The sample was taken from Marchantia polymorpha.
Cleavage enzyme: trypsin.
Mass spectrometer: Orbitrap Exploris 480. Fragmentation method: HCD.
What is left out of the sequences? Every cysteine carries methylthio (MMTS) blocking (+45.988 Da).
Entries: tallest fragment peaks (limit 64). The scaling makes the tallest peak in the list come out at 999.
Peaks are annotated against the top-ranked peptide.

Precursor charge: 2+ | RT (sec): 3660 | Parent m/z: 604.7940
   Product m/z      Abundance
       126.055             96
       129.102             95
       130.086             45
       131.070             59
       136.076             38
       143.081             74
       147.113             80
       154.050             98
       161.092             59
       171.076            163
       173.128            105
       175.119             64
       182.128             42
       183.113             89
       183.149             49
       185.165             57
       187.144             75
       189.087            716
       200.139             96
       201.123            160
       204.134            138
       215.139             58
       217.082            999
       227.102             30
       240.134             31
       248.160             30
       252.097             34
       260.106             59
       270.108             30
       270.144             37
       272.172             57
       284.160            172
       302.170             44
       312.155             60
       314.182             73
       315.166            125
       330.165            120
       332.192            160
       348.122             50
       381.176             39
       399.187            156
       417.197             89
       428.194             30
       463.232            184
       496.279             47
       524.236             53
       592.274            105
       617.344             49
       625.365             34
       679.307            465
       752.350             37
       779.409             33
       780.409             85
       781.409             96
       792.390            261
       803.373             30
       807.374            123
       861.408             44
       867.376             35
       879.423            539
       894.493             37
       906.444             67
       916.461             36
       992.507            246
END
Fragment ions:
m/z 129.102: y1-H2O
m/z 130.086: y1-NH3
m/z 147.113: y1
m/z 173.128: internal LS-CO
m/z 183.113: internal LS-H2O
m/z 189.087: a2
m/z 201.123: internal LS
m/z 204.134: y2
m/z 217.082: b2
m/z 260.106: internal MQ
m/z 302.170: a3
m/z 312.155: b3-H2O
m/z 314.182: y3-H2O
m/z 315.166: y3-NH3
m/z 330.165: b3
m/z 332.192: y3
m/z 348.122: internal SEM
m/z 399.187: b4-H2O
m/z 417.197: b4
m/z 463.232: y4
m/z 592.274: y5
m/z 679.307: y6
m/z 792.390: y7
m/z 861.408: y8-H2O
m/z 879.423: y8
m/z 992.507: y9
Assignment: SELSLSEMQGK [confident, 99%]
Molecular formula: C49H85N13O20S; Calculated mass: 1207.5755 Da; Intensity explained: 70%; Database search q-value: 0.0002; Precursor neutral mass: 1207.573 Da; Residues whose order the peaks leave open: S1-E2